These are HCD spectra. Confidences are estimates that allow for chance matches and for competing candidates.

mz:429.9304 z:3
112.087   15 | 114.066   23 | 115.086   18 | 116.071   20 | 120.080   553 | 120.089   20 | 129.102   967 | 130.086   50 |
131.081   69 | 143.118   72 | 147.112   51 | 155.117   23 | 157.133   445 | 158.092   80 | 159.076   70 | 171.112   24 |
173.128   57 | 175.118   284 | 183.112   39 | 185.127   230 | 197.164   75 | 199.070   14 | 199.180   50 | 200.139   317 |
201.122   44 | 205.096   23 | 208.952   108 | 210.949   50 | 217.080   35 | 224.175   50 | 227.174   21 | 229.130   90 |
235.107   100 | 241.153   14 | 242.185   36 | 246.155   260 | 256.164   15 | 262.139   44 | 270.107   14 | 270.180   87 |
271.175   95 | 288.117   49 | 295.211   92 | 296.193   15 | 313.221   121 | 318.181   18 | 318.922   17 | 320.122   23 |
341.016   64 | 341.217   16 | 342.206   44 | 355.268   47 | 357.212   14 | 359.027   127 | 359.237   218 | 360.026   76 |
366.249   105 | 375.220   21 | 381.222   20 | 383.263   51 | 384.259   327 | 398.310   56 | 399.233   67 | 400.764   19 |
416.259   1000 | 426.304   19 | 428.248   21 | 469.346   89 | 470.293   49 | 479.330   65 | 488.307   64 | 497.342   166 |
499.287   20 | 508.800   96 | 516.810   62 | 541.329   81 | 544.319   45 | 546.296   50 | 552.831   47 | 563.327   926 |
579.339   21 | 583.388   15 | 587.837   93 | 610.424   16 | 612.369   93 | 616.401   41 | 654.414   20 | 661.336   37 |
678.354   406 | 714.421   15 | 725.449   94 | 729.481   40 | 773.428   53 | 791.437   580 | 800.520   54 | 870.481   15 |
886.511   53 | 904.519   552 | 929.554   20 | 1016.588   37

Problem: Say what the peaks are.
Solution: y(1) = 175.118 | y(2) = 246.155 | y(3) = 359.237 | y(4) = 416.259 | y(5) = 563.327 | y(6) = 678.354 | y(7) = 791.437 | y(8) = 904.519 | y(9)++ = 516.810 | b(2) = 256.164 | b(3) = 384.259 | b(4) = 497.342 | b(5) = 610.424 | b(6) = 725.449 | y(1)-NH3 = 158.092 | y(2)-NH3 = 229.130 | y(4)-NH3 = 399.233 | y(5)-NH3 = 546.296 | y(7)-H2O = 773.428 | y(8)-H2O = 886.511 | b(3)-H2O = 366.249 | b(4)-H2O = 479.330 | b(7)-NH3++ = 428.248 | a(1) = 129.102 | a(4) = 469.346 | internal GL-CO = 143.118 | internal LA-CO = 157.133 | internal GL = 171.112 | internal LA = 185.127 | internal II-CO = 199.180 | internal FG = 205.096 | internal II = 227.174 | internal KI = 242.185 | internal FGL = 318.181 | internal DFG = 320.122 | internal KII = 355.268 | internal KIID = 470.293 | imm. R-NH3 = 112.087 | imm. F = 120.080

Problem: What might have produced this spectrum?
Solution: [+43.0058]-LVKIIDFGLAR, 99%

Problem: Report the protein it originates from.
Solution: Myosin light chain kinase 2, skeletal/cardiac muscle (MYLK2, Q9H1R3), residues 421 to 431.

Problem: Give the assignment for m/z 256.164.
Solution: Peak at m/z 256.164, assigned b(2): the first 2 residues (LV), charge 1+.